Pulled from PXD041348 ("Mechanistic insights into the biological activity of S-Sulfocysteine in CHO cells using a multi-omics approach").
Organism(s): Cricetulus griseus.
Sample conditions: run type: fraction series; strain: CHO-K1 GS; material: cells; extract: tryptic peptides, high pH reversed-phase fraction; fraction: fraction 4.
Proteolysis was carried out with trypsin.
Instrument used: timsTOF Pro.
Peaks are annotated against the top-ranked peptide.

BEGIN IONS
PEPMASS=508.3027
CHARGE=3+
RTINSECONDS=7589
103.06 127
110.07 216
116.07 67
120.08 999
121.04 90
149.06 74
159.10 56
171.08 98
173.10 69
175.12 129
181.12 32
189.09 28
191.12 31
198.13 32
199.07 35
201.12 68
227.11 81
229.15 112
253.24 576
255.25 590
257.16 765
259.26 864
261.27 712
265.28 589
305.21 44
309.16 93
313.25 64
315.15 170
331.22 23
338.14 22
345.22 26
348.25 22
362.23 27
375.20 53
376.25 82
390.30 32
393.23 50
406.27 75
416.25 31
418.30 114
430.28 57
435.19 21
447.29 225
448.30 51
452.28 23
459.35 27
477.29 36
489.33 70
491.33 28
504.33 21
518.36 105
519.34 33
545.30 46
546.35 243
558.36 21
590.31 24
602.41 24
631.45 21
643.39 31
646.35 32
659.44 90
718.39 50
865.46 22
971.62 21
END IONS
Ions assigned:
| m/z | ion |
|---|---|
| 175.12 | y1+ |
| 430.28 | y4+ |
| 545.30 | y5+ |
| 646.35 | y6+ |
| 376.25 | b1+ |
| 447.29 | b2+ |
| 546.35 | b3+ |
| 659.44 | b4+ |
| 348.25 | a1+ |
| 518.36 | a3+ |
| 631.45 | a4+ |
| 435.19 | int. FATD |
| 120.08 | immonium F |
| 305.21 | intact tag |
Candidate: (tmtpro)-AAVLFATDIAAR (99%)
Modifications: a TMTpro tag on the N-terminus
Formula: C63[13C]7H116N16[15N]2O19
Theoretical neutral mass: 1521.8840 Da
Precursor mass error: +1.5 ppm
Intensity explained: 24%
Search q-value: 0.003
Protein match: ATP-dependent RNA helicase (Ddx10, G3HFP5)
Taxon: Cricetulus griseus
Order taken from the database: F5-A6, I9-A11